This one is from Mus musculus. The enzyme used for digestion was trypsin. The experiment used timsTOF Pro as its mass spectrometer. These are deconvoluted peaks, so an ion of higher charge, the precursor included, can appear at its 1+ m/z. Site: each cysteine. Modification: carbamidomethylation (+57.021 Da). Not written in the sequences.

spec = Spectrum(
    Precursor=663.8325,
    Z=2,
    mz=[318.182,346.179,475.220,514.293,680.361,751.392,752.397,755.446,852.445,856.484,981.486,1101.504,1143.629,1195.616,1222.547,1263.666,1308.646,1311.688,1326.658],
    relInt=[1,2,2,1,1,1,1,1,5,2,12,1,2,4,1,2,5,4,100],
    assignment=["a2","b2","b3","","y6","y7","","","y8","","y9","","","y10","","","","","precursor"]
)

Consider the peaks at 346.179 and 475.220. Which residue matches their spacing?
The gap is 129.041, which matches glutamate (E), residue mass 129.043.

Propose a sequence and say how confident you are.
* MK(hib)ETAEAYLGK, 90%

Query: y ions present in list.
y6, y7, y8, y9 and y10.